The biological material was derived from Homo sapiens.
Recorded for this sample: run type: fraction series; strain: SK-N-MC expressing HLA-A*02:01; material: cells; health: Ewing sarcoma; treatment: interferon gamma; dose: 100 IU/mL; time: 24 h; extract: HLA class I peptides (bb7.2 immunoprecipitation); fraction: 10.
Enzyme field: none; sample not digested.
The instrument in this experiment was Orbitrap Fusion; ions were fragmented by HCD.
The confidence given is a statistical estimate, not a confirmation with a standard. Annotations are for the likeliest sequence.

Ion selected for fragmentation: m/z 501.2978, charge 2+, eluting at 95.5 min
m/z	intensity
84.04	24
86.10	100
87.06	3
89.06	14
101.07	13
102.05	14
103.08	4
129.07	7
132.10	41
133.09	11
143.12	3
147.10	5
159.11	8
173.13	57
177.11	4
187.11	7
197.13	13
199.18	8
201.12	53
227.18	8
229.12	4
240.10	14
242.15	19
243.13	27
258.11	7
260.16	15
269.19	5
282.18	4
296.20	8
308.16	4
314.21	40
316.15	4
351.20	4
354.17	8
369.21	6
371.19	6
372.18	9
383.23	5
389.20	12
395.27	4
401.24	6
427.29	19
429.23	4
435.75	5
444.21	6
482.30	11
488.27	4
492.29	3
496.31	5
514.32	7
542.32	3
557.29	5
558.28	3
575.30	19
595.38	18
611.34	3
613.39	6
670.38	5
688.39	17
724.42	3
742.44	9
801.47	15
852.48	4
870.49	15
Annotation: {"84.04": "imm E-H2O", "86.10": "imm L/I", "101.07": "imm Q", "102.05": "imm E", "132.10": "y1", "159.11": "int. SV-CO", "173.13": "a2", "187.11": "int. SV", "199.18": "int. LI-CO", "201.12": "b2", "227.18": "int. LI", "229.12": "int. VE", "240.10": "int. EQ-H2O", "242.15": "y2-H2O", "243.13": "y2-NH3", "258.11": "int. EQ", "260.16": "y2", "296.20": "b3-H2O", "314.21": "b3", "316.15": "int. SVE", "371.19": "y3-H2O", "372.18": "y3-NH3", "389.20": "y3", "427.29": "b4", "429.23": "int. ISVE", "444.21": "int. SVEQ", "488.27": "y4", "492.29": "precursor-H2O(2+)", "496.31": "b5-H2O", "514.32": "b5", "557.29": "y5-H2O", "558.28": "y5-NH3", "575.30": "y5", "595.38": "b6-H2O", "613.39": "b6", "670.38": "y6-H2O", "688.39": "y6", "724.42": "b7-H2O", "742.44": "b7", "801.47": "y7", "852.48": "b8-H2O", "870.49": "b8"}
Best match: SLIISVEQL (prob. 99%)
Mods: none
Theoretical neutral mass: 1000.5805 Da
Precursor error: +0.6 ppm
Matched intensity: 84%
Cleavages seen: 7 of 8
Protein's organism: Homo sapiens
Observed mass: 1000.581 Da